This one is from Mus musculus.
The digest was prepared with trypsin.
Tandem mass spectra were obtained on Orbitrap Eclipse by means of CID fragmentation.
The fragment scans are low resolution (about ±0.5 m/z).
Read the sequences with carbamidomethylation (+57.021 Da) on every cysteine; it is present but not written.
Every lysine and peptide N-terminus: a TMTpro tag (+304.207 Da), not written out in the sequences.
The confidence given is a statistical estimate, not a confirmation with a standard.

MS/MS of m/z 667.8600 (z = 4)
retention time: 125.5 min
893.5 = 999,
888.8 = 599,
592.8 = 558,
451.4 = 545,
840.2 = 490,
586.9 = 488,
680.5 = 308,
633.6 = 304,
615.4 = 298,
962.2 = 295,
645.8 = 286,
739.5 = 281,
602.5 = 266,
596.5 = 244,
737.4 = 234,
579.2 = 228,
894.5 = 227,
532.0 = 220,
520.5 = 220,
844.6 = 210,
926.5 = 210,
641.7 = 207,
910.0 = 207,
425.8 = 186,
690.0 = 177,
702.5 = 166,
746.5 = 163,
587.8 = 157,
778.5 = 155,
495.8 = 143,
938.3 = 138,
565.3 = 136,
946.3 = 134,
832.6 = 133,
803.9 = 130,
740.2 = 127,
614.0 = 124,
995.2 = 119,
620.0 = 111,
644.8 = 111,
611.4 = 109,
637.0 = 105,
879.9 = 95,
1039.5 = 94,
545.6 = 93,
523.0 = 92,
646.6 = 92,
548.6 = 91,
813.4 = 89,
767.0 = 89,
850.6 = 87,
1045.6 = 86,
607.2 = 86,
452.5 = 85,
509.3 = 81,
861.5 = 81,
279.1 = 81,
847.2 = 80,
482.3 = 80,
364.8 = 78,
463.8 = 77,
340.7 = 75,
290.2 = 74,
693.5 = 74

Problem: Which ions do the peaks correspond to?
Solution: 451.4 = y1, 565.3 = y2, 680.5 = y3, 340.7 = y3^2, 850.6 = y5, 425.8 = y5^2, 482.3 = y6^2, 840.2 = y12^2, 888.8 = y13^2, 946.3 = y14^2, 615.4 = b2, 778.5 = b3, 893.5 = b4, 746.5 = b9^2, 910.0 = b12^2, 995.2 = b14^2, 832.6 = y5-H2O, 844.6 = b11-H2O^2, 737.4 = y4 or b9-H2O^2, 452.5 = y1 iso1, 894.5 = b4 iso1

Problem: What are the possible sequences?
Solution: FYYDPPEFQTIIIGDNK - 0.99

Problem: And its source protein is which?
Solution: Histone PARylation factor 1 (Hpf1, Q8CFE2), residues 108 to 124.

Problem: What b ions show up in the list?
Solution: b2, b3, b4, b9, b12 and b14.

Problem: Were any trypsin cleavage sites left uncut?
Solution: Zero.

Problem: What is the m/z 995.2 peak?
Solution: For m/z 995.2, the assignment is b14^2: the first 14 residues (FYYDPPEFQTIIIG), charge 2+.